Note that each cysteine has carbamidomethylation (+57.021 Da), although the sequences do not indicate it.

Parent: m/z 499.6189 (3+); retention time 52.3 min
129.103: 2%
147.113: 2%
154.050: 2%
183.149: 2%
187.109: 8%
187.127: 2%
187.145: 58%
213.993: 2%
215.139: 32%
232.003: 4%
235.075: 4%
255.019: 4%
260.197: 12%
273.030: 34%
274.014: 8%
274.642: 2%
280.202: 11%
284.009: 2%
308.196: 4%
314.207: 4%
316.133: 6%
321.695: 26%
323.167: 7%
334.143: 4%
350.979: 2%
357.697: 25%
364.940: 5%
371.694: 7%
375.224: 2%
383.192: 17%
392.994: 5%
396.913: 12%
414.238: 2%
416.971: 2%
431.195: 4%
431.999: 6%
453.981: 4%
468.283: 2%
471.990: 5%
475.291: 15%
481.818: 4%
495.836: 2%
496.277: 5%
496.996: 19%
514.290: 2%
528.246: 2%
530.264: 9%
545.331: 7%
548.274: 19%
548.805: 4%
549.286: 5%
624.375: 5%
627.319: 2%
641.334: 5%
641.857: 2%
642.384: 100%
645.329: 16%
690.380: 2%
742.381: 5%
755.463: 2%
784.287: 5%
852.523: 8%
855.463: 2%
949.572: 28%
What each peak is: 147.113 y1 +K, 260.197 y2 +L, 375.224 y3 +D, 545.331 y5 +GL, 642.384 y6 +P, 321.695 y6^2, 755.463 y7 +L, 852.523 y8 +P, 949.572 y9 +P, 475.291 y9^2, 548.805 y10^2 +M(+15.99), 641.857 y12^2 +VS, 215.139 b2 +TL, 314.207 b3 +V, 548.274 b5 +SM(+15.99), 645.329 b6 +P, 742.381 b7 +P, 855.463 b8 +L, 129.103 y1-18, 624.375 y6-18, 530.264 b5-18, 627.319 b6-18, 187.145 a2, 187.109 int VS, 235.075 int SM(+15.99), 308.196 int PPL, 316.133 int VSM(+15.99)-18, 334.143 int VSM(+15.99), 383.192 int PGLD, 431.195 int VSM(+15.99)P, 496.277 int PGLDL
ID: TLVSM(+15.99)PPLPGLDLK
Match probability: 0.99
Molecular formula: C68H117N15O20S | Bond coverage: 11 of 13 | Observed mass: 1495.835 Da | Stretches of unproven order: T1-L2, G10-L11

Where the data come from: The sample is from Homo sapiens. The protease used was trypsin. MS2 fragmentation method: HCD.